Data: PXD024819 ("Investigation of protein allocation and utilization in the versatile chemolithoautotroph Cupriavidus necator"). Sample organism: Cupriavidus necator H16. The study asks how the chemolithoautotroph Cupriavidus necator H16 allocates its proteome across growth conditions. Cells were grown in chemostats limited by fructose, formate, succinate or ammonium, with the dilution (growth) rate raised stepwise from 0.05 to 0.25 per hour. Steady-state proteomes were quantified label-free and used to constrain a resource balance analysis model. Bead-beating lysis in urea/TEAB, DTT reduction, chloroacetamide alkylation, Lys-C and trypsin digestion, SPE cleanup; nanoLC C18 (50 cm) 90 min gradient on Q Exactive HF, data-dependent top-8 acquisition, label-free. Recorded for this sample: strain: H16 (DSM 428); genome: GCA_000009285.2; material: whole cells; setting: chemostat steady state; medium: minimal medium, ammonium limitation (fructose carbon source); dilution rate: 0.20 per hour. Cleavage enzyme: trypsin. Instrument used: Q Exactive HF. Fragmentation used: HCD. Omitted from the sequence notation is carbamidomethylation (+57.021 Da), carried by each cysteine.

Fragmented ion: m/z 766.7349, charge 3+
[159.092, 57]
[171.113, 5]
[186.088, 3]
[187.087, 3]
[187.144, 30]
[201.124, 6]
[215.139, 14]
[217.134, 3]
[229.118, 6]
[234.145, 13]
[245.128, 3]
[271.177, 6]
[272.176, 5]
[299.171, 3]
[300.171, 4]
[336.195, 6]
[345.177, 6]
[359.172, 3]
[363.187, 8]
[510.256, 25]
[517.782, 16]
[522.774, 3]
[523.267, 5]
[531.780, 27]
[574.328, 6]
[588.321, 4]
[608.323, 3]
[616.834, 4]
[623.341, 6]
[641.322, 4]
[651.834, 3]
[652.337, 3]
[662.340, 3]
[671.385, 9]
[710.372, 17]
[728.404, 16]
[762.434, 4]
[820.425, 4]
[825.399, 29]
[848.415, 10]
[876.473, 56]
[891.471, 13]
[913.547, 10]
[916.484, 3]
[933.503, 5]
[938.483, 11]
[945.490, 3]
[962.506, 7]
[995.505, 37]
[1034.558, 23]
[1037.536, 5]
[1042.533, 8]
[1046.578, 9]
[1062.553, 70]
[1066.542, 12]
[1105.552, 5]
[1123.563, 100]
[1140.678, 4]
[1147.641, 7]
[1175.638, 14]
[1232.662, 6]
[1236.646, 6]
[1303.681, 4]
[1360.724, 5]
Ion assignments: y2 at 234.145, y3 at 363.187, y4 at 510.256, y5 at 623.341, y6 at 710.372, y7 at 825.399, y8 at 938.483, y9 at 995.505, y10 at 1066.542, y11 at 1123.563, y12 at 1236.646, y18^2 at 1042.533, b2 at 215.139, b6 at 762.434, b7 at 876.473, b8 at 1062.553, b8^2 at 531.780, b9 at 1175.638, b9^2 at 588.321, b10 at 1232.662, b10^2 at 616.834, b12 at 1360.724, y3-18 at 345.177, y11-18 at 1105.552, b8-18^2 at 522.774, b8-17^2 at 523.267, b10-17^2 at 608.323, b13-18^2 at 728.404, a2 at 187.144, a8 at 1034.558, a9 at 1147.641, IG internal at 171.113, GAG internal at 186.088, SI internal at 201.124, PF-28 internal at 217.134, LD internal at 229.118, PF internal at 245.128, WI-28 internal at 272.176, IGAG internal at 299.171, WI internal at 300.171, PFN internal at 359.172, imm(W) at 159.092
Best hit: TLFRPFNWIGAGLDSIFESK, 99%
Mods: none
Chemical formula: C109H160N26O29
Precursor error: -0.7 ppm
Backbone bonds with an ion: 14 of 19
Neutral mass: 2297.183 Da
Specificity: one end was not made by the enzyme
Order not shown by the fragments: T1-L2, F3-F6, S19-K20